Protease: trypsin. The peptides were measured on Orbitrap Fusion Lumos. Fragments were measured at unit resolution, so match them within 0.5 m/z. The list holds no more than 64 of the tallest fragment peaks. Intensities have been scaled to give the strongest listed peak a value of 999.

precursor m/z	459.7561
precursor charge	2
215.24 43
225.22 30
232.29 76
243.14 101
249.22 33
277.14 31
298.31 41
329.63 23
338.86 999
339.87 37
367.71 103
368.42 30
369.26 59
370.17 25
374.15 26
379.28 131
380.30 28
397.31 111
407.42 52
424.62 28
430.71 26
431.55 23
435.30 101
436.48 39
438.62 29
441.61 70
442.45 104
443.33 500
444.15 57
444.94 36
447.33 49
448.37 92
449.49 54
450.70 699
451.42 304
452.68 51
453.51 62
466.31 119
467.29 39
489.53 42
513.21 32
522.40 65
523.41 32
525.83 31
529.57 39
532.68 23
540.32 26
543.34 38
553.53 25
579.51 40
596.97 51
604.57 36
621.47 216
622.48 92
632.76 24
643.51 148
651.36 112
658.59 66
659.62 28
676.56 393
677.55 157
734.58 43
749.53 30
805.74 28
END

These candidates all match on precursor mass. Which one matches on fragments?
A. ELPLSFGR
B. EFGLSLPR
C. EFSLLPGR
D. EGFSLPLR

It's A: ELPLSFGR. Matched b and y ion counts: 10 for A, 2 for B, 4 for C and 1 for D.

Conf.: almost certain
Interpreted peaks:
* 225.22 = b2-H2O
* 232.29 = y2
* 243.14 = b2
* 338.86 = y6^2+
* 379.28 = y3
* 380.30 = y3 isotope
* 435.30 = b4-H2O
* 436.48 = b4-H2O isotope
* 448.37 = y4-H2O
* 450.70 = precursor-H2O^2+
* 453.51 = b4
* 466.31 = y4
* 467.29 = y4 isotope
* 522.40 = b5-H2O
* 540.32 = b5
* 579.51 = y5
* 676.56 = y6
* 677.55 = y6 isotope